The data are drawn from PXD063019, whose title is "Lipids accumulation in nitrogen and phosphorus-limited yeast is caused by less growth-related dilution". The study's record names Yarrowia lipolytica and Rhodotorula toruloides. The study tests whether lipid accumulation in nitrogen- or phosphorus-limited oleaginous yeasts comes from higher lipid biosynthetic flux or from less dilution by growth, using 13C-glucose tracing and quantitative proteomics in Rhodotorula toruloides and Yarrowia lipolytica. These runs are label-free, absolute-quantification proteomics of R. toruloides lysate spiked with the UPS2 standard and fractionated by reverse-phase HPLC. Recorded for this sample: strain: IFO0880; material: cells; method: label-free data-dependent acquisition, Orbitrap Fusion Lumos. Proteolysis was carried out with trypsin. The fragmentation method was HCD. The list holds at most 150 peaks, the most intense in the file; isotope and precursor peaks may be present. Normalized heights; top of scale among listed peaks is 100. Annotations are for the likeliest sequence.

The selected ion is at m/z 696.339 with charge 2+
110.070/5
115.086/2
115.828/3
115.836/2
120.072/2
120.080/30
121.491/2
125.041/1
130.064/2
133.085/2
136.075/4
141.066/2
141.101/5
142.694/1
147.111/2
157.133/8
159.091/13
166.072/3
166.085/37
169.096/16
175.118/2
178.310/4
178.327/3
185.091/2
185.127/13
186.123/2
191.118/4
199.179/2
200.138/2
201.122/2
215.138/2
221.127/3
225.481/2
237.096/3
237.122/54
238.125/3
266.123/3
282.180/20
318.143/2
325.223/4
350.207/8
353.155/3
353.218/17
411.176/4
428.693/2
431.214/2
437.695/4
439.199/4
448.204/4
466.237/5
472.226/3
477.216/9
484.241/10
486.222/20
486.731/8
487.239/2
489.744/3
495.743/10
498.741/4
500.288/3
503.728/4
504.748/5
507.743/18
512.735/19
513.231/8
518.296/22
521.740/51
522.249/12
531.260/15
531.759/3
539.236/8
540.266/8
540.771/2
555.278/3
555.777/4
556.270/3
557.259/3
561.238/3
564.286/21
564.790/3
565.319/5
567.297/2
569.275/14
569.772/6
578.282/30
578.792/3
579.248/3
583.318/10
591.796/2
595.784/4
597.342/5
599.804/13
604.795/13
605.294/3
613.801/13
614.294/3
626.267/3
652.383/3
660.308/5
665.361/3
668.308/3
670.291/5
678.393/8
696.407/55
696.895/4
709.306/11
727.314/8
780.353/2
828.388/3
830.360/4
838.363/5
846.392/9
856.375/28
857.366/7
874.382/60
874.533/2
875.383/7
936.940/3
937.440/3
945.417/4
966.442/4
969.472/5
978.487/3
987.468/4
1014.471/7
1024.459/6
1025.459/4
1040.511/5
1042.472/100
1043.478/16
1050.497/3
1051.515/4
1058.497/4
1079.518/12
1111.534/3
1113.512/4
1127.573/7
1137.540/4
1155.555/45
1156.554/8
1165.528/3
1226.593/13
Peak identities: 166.085 [y1 +F], 237.122 [y2 +A], 350.207 [y3 +L], 518.296 [y5 +PA], 665.361 [y6 +F], 411.176 [b3 +WSH], 539.236 [b4 +Q], 626.267 [b5 +S], 727.314 [b6 +T], 874.382 [b7 +F], 437.695 [b7 2+], 486.222 [b8 2+ +P], 1042.472 [b9 +A], 521.740 [b9 2+], 1155.555 [b10 +L], 578.282 [b10 2+], 1226.593 [b11 +A], 613.801 [b11 2+], 709.306 [b6-H2O], 856.375 [b7-H2O], 428.693 [b7-H2O 2+], 477.216 [b8-H2O 2+], 1024.459 [b9-H2O], 512.735 [b9-H2O 2+], 1137.540 [b10-H2O], 569.275 [b10-H2O 2+], 604.795 [b11-H2O 2+], 846.392 [a7], 1014.471 [a9], 141.101 [PA-CO internal], 157.133 [AL-CO internal], 169.096 [PA internal], 185.127 [AL internal], 266.123 [HQ internal], 282.180 [PAL internal], 353.155 [SHQ internal], 353.218 [PALA internal], 110.070 [Imm-H], 120.080 [Imm-F], 159.091 [Imm-W], 238.125 [y2 iso1], 569.772 [b10-H2O 2+ iso1], 605.294 [b11-H2O 2+ iso1], 875.383 [b7 iso1], 1025.459 [b9-H2O iso1], 1043.478 [b9 iso1], 1156.554 [b10 iso1]
Top hit: WSHQSTFPALAF, 0.99
Theoretical neutral mass: 1390.6670 Da
Cleavages seen: 9 of 11
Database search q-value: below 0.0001
Specificity: one end was not made by the enzyme
Stretches of unproven order: W1-H3